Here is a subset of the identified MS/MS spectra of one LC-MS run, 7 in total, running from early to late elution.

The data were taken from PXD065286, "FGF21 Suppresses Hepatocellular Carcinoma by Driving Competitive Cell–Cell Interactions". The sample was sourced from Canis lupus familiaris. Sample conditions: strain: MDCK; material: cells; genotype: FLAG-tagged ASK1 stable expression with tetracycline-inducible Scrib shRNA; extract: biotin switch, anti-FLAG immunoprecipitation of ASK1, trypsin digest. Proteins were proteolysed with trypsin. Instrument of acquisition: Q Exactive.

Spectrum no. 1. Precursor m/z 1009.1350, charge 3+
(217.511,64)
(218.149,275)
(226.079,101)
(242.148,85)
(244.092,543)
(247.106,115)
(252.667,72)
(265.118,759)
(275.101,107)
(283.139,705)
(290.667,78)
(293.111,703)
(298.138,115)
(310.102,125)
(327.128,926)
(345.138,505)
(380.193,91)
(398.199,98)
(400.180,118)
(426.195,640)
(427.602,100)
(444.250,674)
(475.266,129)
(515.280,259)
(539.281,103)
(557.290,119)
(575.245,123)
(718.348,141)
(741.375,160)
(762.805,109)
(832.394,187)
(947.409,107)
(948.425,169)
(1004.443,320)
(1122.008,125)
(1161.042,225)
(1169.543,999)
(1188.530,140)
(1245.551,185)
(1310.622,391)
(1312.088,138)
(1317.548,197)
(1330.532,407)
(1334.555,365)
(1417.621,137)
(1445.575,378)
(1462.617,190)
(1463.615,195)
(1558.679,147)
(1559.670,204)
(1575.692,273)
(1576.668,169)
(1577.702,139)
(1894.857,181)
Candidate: EYIPGQPPLSQSSHSTAGSESSGPEAPEAK
Conf.: high, 90%
Molecular formula: C128H197N35O50; Error: -3.9 ppm; From protein: Bifunctional glutamate/proline--tRNA ligase (EPRS1, A0A8P0SFT2); Residues: 870-899; Order not shown by the fragments: E1-Y2, I3-Q6, P7-S15, T16-A17, S19-G23, P24-E25, A26-E28, A29-K30
Interpreted peaks: 218.149 is y2, 265.118 is a2, 275.101 is b2-H2O, 283.139 is PGQ internal, 293.111 is b2, 298.138 is PEA internal, 345.138 is AGSE internal, 380.193 is PGQP internal, 515.280 is y5, 741.375 is y7, 1169.543 is y24++, 1188.530 is y12, 1245.551 is y13, 1417.621 is y15

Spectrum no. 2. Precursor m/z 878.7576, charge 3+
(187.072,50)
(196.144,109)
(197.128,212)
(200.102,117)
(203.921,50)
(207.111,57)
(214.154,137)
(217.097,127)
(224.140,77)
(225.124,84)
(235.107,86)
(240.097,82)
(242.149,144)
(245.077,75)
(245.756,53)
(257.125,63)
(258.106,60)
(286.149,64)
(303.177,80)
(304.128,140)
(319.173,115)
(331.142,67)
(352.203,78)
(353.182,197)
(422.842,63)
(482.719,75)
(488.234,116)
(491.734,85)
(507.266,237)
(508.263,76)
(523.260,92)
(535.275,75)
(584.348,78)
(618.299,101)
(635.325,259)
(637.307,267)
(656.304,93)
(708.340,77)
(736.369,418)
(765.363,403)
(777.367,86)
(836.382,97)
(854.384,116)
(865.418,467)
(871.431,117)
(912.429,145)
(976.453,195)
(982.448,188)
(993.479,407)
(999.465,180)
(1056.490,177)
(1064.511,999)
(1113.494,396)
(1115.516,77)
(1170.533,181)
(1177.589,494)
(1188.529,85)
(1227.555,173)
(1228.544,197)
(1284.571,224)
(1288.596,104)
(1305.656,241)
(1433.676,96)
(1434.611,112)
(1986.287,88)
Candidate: QLQEDKEQMAQQLAQETQGFQR
Conf.: very high, 99%
Molecular formula: C109H176N34O40S; Error: +0.2 ppm; From protein: Plectin (PLEC, A0A8I3N0L9); Residues: 2424-2445; Order not shown by the fragments: Q1-L2, Q3-Q8, M9-Q11, G19-F20, Q21-R22
Interpreted peaks: 200.102 is AQ internal, 214.154 is a2, 224.140 is b2-H2O, 225.124 is b2-NH3, 240.097 is QE-H2O internal, 242.149 is b2, 245.077 is ED internal, 257.125 is QQ internal, 258.106 is QE internal, 286.149 is y2-NH3, 303.177 is y2, 331.142 is QMA internal, 352.203 is b3-H2O, 353.182 is b3-NH3, 488.234 is y8-H2O++, 491.734 is b8-NH3++, 507.266 is y4, 618.299 is y5-NH3, 635.325 is y5, 656.304 is b11-H2O++, 736.369 is y6, 777.367 is b13-NH3++, 854.384 is b7-NH3, 865.418 is y7, 976.453 is y8-NH3, 982.448 is b8-NH3, 993.479 is y8, 999.465 is b8, 1064.511 is y9, 1113.494 is b9-NH3, 1177.589 is y10, 1188.529 is y20-NH3++, 1305.656 is y11

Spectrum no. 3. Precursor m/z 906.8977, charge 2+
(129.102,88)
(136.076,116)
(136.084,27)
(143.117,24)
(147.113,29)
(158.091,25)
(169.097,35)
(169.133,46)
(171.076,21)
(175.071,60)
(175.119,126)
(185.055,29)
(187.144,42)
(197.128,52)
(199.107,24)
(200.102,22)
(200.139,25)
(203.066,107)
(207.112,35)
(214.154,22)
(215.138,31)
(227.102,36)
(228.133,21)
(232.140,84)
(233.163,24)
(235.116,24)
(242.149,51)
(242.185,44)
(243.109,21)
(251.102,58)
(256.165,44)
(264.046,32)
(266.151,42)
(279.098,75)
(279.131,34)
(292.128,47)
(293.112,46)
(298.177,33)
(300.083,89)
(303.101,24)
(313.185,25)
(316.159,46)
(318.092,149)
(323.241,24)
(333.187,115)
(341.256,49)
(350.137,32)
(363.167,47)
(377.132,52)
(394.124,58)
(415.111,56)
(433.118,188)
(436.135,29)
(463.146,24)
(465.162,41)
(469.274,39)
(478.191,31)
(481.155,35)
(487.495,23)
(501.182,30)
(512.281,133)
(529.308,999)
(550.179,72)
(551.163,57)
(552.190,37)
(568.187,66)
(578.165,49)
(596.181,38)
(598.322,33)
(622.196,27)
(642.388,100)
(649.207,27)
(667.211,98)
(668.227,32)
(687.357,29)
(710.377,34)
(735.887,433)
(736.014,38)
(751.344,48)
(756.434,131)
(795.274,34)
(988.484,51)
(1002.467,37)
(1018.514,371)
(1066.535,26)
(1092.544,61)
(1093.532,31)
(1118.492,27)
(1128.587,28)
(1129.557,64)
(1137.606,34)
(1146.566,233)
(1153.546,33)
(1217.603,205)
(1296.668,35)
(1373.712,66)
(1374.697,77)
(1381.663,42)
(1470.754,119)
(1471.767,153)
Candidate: DSDDYAQLC[+45.9877]NIPVTGR
Conf.: high, 90%
Interpreted peaks: 136.076 is immonium Y, 158.091 is y1-NH3, 169.133 is PV-CO internal, 175.071 is a2, 175.119 is y1, 185.055 is b2-H2O, 197.128 is PV internal, 200.102 is AQ internal, 200.139 is NI-CO internal, 203.066 is b2, 214.154 is QL-CO internal, 228.133 is NI internal, 232.140 is y2, 242.149 is QL internal, 251.102 is DY-CO internal, 264.046 is C[+45.9877]N internal, 279.098 is DY internal, 298.177 is PVT internal, 300.083 is b3-H2O, 313.185 is AQL internal, 316.159 is y3-NH3, 318.092 is b3, 333.187 is y3, 363.167 is YAQ internal, 377.132 is LC[+45.9877]N internal, 394.124 is DDY internal, 415.111 is b4-H2O, 433.118 is b4, 465.162 is DDYA internal, 478.191 is DYAQ internal, 481.155 is SDDY internal, 512.281 is y5-NH3, 529.308 is y5, 568.187 is a5, 578.165 is b5-H2O, 596.181 is b5, 642.388 is y6, 649.207 is b6-H2O, 756.434 is y7, 795.274 is b7, 1018.514 is y9, 1146.566 is y10, 1217.603 is y11

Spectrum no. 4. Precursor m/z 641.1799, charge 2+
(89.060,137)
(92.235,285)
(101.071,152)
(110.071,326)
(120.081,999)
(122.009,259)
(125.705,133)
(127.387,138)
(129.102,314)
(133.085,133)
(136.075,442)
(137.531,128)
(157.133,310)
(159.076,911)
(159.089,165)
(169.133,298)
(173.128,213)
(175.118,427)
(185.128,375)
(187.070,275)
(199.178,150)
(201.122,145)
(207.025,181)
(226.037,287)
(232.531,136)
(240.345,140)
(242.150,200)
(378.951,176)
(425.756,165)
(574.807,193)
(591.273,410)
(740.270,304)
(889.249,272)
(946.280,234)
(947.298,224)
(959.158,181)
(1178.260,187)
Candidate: DAC[+45.9877]GC[+45.9877]C[+45.9877]PVC[+45.9877]AR
Conf.: high, 90%
From protein: Insulin-like growth factor-binding protein 7 (IGFBP7, A0A8I3P1V2); Residues: 55-65
Interpreted peaks: 159.076 is a2, 175.118 is y1, 187.070 is b2, 591.273 is y5, 740.270 is y6, 946.280 is y8

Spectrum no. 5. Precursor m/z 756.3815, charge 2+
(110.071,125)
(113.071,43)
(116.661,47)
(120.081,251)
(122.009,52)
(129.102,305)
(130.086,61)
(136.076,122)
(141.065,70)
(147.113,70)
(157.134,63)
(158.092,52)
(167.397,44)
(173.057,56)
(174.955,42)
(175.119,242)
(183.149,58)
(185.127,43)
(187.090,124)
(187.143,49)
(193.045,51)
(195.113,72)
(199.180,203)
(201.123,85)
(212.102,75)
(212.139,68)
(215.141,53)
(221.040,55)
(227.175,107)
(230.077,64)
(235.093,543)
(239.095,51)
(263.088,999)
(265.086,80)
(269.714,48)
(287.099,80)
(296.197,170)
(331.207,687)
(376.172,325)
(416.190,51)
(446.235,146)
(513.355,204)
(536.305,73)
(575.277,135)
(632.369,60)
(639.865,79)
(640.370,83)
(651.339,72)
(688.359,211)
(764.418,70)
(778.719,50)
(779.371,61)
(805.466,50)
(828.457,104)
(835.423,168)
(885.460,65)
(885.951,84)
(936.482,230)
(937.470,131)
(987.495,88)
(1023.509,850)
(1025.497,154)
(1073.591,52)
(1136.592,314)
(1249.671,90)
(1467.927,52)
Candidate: LC[+45.9877]LISTFLEDGVR
Conf.: high, 90%
From protein: Surfeit locus protein 4 (SURF4, A0A8P0PG52); Residues: 31-43
Interpreted peaks: 120.081 is immonium F, 158.092 is y1-NH3, 173.057 is DG internal, 175.119 is y1, 199.180 is LI-CO internal, 201.123 is IS internal, 227.175 is LI internal, 235.093 is a2, 263.088 is b2, 331.207 is y3, 376.172 is b3, 446.235 is y4, 575.277 is y5, 688.359 is y6, 835.423 is y7, 936.482 is y8, 1023.509 is y9, 1136.592 is y10, 1249.671 is y11

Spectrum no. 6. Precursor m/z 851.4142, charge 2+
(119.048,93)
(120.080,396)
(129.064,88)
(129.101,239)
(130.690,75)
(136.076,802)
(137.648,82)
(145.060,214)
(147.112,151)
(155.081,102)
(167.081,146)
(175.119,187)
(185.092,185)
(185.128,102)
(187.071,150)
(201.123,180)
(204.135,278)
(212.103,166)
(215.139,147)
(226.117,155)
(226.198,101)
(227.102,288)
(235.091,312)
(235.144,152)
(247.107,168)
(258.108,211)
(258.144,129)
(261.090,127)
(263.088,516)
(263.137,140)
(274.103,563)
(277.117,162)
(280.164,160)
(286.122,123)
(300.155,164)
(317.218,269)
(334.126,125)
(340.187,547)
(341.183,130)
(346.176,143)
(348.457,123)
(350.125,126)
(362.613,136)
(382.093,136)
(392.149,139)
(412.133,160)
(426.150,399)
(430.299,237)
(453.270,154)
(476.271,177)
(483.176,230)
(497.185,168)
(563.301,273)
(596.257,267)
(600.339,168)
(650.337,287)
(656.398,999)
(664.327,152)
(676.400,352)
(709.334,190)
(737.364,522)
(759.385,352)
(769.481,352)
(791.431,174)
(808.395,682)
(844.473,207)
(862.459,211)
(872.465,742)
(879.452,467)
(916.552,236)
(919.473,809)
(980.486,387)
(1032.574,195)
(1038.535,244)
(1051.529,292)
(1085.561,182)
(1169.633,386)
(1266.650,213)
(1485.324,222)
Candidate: SGEYSC[+45.9877]IFLPELLGK
Conf.: high, 90%
Interpreted peaks: 120.080 is immonium F, 129.101 is y1-H2O, 136.076 is immonium Y, 145.060 is b2, 147.112 is y1, 204.135 is y2, 274.103 is b3, 317.218 is y3, 340.187 is LPE internal, 430.299 is y4, 453.270 is LPEL internal, 497.185 is SC[+45.9877]IF internal, 656.398 is y6, 769.481 is y7, 916.552 is y8

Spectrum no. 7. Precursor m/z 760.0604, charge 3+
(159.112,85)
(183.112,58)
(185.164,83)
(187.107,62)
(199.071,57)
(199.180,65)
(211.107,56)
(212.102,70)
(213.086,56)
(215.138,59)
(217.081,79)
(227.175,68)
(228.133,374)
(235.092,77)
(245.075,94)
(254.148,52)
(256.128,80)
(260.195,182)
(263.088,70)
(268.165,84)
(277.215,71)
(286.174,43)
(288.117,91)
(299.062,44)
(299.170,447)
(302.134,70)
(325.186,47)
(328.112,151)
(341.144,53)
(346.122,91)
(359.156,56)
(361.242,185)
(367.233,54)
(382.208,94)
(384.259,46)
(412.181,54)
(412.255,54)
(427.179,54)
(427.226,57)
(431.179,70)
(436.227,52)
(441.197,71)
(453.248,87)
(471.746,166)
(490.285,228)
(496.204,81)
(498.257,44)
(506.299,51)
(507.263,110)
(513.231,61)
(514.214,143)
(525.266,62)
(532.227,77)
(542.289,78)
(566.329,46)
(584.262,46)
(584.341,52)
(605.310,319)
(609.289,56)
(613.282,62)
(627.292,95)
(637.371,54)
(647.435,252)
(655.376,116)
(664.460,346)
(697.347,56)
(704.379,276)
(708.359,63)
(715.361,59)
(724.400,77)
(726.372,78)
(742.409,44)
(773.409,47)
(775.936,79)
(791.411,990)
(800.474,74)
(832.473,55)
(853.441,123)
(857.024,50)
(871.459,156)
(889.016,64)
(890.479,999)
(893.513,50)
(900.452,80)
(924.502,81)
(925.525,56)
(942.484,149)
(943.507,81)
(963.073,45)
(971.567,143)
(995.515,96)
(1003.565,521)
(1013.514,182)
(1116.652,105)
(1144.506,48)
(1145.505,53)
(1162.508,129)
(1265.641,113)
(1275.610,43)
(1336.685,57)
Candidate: INALTAASEAAC[+45.9877]LIVSVDETIK
Conf.: high, 90%
Interpreted peaks: 159.112 is VS-CO internal, 187.107 is VS internal, 199.071 is SE-H2O internal, 199.180 is LI-CO internal, 211.107 is b2-NH3, 215.138 is LT internal, 217.081 is SE internal, 227.175 is LI internal, 228.133 is b2, 235.092 is C[+45.9877]L-CO internal, 245.075 is DE internal, 260.195 is y2, 263.088 is C[+45.9877]L internal, 268.165 is ALT-H2O internal, 286.174 is ALT internal, 288.117 is ASE internal, 299.170 is b3, 302.134 is SVD internal, 328.112 is DET-H2O internal, 346.122 is DET internal, 359.156 is AASE internal, 361.242 is y3, 384.259 is a4, 412.255 is b4, 431.179 is SVDE internal, 490.285 is y4, 566.329 is b6-H2O, 584.341 is b6, 605.310 is y5, 637.371 is b7-H2O, 655.376 is b7, 704.379 is y6, 724.400 is b8-H2O, 742.409 is b8, 773.409 is y7-H2O, 791.411 is y7, 853.441 is b9-H2O, 871.459 is b9, 890.479 is y8, 942.484 is b10, 995.515 is b11-H2O, 1003.565 is y9, 1013.514 is b11, 1116.652 is y10, 1144.506 is b12-H2O, 1145.505 is b12-NH3, 1162.508 is b12, 1265.641 is y11, 1275.610 is b13, 1336.685 is y12